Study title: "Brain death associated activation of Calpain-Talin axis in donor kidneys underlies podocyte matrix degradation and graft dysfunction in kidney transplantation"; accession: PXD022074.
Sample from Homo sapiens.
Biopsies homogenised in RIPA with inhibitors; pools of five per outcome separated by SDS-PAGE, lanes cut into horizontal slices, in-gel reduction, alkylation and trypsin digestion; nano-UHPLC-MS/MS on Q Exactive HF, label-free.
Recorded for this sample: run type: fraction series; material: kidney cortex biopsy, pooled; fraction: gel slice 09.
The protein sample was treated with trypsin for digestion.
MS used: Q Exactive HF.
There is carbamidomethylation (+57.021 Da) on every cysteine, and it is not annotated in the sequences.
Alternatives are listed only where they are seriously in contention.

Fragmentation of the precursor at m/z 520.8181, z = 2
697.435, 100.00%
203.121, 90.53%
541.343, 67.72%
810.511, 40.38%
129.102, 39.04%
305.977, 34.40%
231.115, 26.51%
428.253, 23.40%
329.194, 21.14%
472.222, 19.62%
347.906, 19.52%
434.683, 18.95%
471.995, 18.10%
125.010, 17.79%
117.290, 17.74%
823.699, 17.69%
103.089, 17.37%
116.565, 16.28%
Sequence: MVLGVIVPGR - 99%
Modified residues: none
Matched intensity: 61%
Cleavages seen: 5 of 9
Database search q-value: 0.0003
Order taken from the database: M1-V2, G4-V5, P8-R10
Marked peaks: 697.435 = y7 | 203.121 = a2 | 541.343 = y5 | 810.511 = y8 | 231.115 = b2 | 428.253 = y4 | 329.194 = y3